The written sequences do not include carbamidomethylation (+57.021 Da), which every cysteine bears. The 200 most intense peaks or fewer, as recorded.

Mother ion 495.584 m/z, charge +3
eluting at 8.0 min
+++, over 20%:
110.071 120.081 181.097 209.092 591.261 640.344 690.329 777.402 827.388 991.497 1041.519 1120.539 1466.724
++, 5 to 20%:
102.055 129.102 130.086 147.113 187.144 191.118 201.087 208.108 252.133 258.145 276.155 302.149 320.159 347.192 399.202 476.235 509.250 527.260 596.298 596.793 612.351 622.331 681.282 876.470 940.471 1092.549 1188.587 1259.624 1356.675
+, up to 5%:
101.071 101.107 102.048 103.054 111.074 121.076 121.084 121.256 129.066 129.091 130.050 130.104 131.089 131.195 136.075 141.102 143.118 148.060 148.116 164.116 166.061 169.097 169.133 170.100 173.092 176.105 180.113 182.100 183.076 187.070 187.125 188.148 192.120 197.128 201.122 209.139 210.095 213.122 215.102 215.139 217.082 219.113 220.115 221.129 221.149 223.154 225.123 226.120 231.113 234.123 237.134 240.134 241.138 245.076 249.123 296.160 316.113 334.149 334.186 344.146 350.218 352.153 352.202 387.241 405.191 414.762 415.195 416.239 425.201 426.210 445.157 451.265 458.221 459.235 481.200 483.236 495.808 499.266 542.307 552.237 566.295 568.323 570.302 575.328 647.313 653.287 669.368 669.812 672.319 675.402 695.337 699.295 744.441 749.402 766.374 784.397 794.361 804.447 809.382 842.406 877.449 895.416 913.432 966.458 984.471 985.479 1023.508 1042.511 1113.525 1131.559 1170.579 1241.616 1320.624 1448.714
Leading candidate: QPAFTIHVDEAEK [99%]
Calculated monoisotopic mass: 1483.7307 Da
Share of listed intensity explained: 76%
Order not shown by the fragments: none
Ion assignments:
101.071 a1
101.107 immonium K
102.055 immonium E
110.071 immonium H
111.074 immonium H M+1
120.081 immonium F
121.084 immonium F M+1
129.102 y1-H2O
130.086 y1-NH3
130.104 y1-H2O M+1
131.089 y1-NH3 M+1
141.102 internal PA-CO
147.113 y1
148.116 y1 M+1
169.097 internal PA
170.100 internal PA M+1
173.092 internal EA-CO
183.076 internal EA-H2O
187.144 internal TI-CO
188.148 internal TI-CO M+1
191.118 internal AF-CO
192.120 internal AF-CO M+1
197.128 internal TI-H2O
201.087 internal EA
208.108 b2-H2O
209.092 b2-NH3
209.139 internal HV-CO
210.095 b2-NH3 M+1
215.102 internal VD
215.139 internal TI
217.082 internal DE-CO
219.113 internal AF
220.115 internal AF M+1
221.129 internal FT-CO
226.120 b2
231.113 internal FT-H2O
237.134 internal HV
245.076 internal DE
249.123 internal FT
258.145 y2-H2O
276.155 y2
302.149 internal AFT-H2O
316.113 internal DEA
320.159 internal AFT
344.146 internal VDE
347.192 y3
350.218 internal IHV
405.191 y7-H2O^2+
426.210 b4-H2O
445.157 internal DEAE
451.265 internal TIHV
458.221 y4-H2O
476.235 y4
481.200 internal HVDE
499.266 internal FTIH
527.260 b5-H2O
591.261 y5
596.298 b11-H2O^2+
640.344 b6-H2O
669.812 b12^2+
672.319 y6-H2O
690.329 y6
777.402 b7-H2O
809.382 y7-H2O
827.388 y7
876.470 b8-H2O
877.449 b8-NH3
940.471 y8
991.497 b9-H2O
1023.508 y9-H2O
1041.519 y9
1120.539 b10-H2O
1170.579 y10-H2O
1188.587 y10
1241.616 y11-H2O
1259.624 y11
1320.624 b12-H2O
1356.675 y12

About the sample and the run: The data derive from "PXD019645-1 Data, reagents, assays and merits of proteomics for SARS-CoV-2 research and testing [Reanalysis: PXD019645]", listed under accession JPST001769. Protein cleavage by trypsin. The instrument in this experiment was Orbitrap Fusion Lumos.